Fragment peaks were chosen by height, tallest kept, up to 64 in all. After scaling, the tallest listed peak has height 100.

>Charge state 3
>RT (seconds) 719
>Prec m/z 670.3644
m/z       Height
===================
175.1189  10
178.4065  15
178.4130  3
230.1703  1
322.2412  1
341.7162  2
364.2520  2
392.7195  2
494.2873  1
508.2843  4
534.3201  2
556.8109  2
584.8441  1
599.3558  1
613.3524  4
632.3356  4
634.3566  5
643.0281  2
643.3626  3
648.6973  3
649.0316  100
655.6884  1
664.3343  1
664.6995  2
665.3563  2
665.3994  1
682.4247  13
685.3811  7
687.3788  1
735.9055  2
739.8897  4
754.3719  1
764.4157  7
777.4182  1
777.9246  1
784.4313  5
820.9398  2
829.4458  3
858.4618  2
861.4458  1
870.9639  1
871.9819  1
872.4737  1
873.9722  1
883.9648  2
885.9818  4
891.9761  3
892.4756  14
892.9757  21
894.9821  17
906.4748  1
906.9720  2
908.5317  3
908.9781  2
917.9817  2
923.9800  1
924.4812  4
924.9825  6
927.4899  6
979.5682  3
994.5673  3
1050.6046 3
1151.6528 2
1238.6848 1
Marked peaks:
649.03: precursor-CH4SO³⁺
682.42: y6
175.12: y1
685.38: y13²⁺
979.57: y9-NH3
908.53: y8-NH3
1050.60: y10-NH3
364.25: a1
735.91: y14²⁺
534.32: y10²⁺
908.98: b15-H2O²⁺
341.72: y6²⁺
1151.65: y11-NH3
917.98: b15²⁺
861.45: b14²⁺
1238.68: y12-NH3
665.40: y6-NH3
754.37: b4
584.84: y11²⁺
664.33: b10²⁺
Best hit: (+304.21)-SM(+15.99)TNSTAASRPPVTLR
Conf.: firm, 99%
Precursor error: +0.9 ppm | Explained intensity: 48% | Bond coverage: 8 of 15 | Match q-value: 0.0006 | Peptide ends: one end was not made by the enzyme

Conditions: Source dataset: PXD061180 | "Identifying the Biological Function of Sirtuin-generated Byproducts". Organism: Homo sapiens. The sample: strain: HCT116; material: cell lysate; extract: soluble fraction after 48-58 °C heat gradient; multiplexed treatments: water control, O-acetyl-ADP-ribose, ADP-ribose, nicotinamide, NAD, AMP (1 mM each). Protease for the digest: trypsin. The instrument was Orbitrap Fusion Lumos, and the fragmentation method was HCD.